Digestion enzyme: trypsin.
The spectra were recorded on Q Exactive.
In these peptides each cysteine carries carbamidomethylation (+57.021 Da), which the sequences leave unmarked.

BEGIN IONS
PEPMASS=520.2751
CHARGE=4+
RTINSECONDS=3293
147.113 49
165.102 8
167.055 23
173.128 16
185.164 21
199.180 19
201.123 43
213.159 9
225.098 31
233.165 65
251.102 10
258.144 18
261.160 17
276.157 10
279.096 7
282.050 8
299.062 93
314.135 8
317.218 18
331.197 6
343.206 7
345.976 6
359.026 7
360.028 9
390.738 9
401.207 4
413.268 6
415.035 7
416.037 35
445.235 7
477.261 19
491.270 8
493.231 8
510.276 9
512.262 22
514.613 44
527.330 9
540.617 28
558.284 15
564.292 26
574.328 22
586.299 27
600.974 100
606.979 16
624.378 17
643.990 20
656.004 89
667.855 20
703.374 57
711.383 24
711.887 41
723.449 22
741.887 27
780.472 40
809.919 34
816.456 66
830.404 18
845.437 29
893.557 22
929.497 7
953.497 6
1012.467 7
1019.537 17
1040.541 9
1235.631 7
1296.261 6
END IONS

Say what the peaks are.
147.113	y1 +K
331.197	y3 +PS
574.328	y5 +SR
703.374	y6 +E
816.456	y7 +I
477.261	y8²⁺ +H
1040.541	y9 +S
809.919	y14²⁺
845.437	y15²⁺ +A
261.160	b2 +LF
512.262	y9-NH3²⁺
233.165	a2

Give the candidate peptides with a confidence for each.
LFQAHDVNLSHIESRPSK (firm, 99%)

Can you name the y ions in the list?
y1, y3, y5, y6, y7, y8, y9, y14 and y15.

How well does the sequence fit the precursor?
Calculation gives m/z 520.2749, hence an error of +0.4 ppm.

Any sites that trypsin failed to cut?
Count: 0.

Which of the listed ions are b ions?
b2.